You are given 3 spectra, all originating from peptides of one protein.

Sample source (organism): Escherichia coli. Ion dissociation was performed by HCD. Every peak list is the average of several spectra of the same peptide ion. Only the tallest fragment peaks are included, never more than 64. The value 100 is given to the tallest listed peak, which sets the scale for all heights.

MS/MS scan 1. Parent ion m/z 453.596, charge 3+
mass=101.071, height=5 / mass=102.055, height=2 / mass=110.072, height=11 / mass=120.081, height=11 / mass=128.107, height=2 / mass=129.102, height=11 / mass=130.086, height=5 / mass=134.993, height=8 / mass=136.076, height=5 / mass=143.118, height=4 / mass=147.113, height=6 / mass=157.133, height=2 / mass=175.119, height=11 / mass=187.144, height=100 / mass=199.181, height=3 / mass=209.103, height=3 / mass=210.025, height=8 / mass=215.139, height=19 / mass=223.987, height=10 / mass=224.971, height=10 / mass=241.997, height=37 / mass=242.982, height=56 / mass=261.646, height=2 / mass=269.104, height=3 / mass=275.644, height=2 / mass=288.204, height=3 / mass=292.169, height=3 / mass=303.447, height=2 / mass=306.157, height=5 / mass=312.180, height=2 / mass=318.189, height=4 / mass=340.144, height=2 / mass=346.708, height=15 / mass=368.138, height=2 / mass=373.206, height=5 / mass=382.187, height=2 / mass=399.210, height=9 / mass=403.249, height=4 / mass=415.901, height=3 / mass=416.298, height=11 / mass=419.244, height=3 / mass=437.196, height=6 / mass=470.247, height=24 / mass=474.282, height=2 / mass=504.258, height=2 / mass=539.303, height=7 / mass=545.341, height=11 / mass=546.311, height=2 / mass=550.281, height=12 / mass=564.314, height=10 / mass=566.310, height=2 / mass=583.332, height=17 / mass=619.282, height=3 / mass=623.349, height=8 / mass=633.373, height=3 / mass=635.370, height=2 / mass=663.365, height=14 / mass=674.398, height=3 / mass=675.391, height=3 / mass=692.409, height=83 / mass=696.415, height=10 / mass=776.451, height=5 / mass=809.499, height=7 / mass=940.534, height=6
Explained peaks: 110.072 = imm. H, 175.119 = y1+, 275.644 = b5++, 292.169 = y5++, 306.157 = PAH internal, 312.180 = y2+, 340.144 = AHM internal, 382.187 = y3-NH3+, 399.210 = y3+, 415.901 = y11+++, 419.244 = b4+, 437.196 = PAHM internal, 470.247 = y4+, 539.303 = y9++, 550.281 = b5+, 566.310 = y5-NH3+, 583.332 = y5+, 623.349 = y11++, 635.370 = a6+, 663.365 = b6+, 696.415 = y6+, 776.451 = b7+, 809.499 = y7+, 940.534 = y8+
Sequence: IPAHMIIIASHR
ID confidence: 99%

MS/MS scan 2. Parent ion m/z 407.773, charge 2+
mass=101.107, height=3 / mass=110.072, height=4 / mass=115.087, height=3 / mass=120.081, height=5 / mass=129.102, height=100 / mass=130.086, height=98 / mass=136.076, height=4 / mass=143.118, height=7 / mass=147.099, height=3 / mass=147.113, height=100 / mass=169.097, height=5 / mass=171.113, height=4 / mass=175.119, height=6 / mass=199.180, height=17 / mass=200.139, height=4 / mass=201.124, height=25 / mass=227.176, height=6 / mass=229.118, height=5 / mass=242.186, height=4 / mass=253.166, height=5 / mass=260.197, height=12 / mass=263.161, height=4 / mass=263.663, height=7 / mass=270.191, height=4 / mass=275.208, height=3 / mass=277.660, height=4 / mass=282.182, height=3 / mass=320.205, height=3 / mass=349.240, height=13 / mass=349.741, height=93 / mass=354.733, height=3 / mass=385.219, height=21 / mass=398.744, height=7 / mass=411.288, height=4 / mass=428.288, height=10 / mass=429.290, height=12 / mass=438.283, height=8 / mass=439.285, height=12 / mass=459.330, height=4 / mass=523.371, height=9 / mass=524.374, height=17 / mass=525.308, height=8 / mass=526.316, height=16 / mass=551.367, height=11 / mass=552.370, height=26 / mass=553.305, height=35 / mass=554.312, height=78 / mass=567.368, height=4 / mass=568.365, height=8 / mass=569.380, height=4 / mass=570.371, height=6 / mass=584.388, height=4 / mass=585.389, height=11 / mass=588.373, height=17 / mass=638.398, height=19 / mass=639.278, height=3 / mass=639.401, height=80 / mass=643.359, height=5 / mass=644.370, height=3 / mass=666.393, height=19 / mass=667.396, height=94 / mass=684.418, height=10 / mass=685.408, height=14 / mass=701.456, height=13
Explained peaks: 101.107 = imm. K, 129.102 = y1-H2O+, 130.086 = y1-NH3+, 147.113 = y1+, 199.180 = a2+, 227.176 = b2+, 275.208 = y2+, 459.330 = y4+, 588.373 = y5+, 701.456 = y6+
Sequence: ILELAKK
ID confidence: 99%

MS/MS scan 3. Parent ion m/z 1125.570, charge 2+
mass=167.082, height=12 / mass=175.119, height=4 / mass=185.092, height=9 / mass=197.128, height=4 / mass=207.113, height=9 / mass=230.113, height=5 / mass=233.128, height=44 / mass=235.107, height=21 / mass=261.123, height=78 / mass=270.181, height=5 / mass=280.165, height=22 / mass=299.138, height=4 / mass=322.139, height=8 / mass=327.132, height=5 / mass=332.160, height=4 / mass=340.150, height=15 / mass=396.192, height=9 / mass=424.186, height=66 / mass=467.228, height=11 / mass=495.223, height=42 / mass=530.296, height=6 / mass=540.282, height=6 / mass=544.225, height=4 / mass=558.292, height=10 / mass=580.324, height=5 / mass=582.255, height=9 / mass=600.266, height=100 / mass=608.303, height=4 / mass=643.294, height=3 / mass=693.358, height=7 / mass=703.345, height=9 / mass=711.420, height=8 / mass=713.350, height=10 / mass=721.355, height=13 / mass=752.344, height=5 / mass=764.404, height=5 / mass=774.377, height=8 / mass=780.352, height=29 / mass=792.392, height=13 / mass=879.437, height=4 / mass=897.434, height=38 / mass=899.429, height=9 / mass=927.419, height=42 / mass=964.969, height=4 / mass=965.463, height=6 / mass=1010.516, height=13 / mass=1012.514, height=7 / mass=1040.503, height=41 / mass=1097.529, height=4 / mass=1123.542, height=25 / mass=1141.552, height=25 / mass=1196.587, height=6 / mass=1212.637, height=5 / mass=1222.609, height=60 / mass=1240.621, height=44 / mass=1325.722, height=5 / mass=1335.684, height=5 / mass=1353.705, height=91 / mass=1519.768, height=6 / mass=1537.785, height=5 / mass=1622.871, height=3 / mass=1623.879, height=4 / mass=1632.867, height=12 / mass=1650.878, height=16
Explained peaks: 167.082 = PS-H2O internal, 185.092 = PS internal, 207.113 = YA-CO internal, 233.128 = PY-CO internal, 235.107 = YA internal, 261.123 = PY internal, 299.138 = YY-CO internal, 322.139 = y3-H2O+, 327.132 = YY internal, 340.150 = y3+, 424.186 = PYY internal, 495.223 = PYYA internal, 544.225 = b5+, 558.292 = PSLPY internal, 582.255 = y5-H2O+, 600.266 = y5+, 643.294 = b6+, 713.350 = y6+, 721.355 = PSLPYY internal, 780.352 = b7+, 897.434 = y8+, 899.429 = a8+, 927.419 = b8+, 1010.516 = y9+, 1012.514 = a9+, 1040.503 = b9+, 1123.542 = b10-H2O+, 1141.552 = b10+, 1212.637 = a11+, 1222.609 = b11-H2O+, 1240.621 = b11+, 1325.722 = a12+, 1335.684 = b12-H2O+, 1353.705 = b12+, 1519.768 = b14-H2O+, 1537.785 = b14+, 1622.871 = a15+, 1623.879 = a15+ M+1, 1632.867 = b15-H2O+, 1650.878 = b15+
Sequence: IDDAEVHFLTVIPSLPYYAS
ID confidence: 99%

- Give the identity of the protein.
  Universal stress protein F (uspF, P37903).

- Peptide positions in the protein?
  IDDAEVHFLTVIPSLPYYAS (30-49), ILELAKK (99-105), IPAHMIIIASHR (106-117).

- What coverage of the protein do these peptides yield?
  39/144 residues (27%).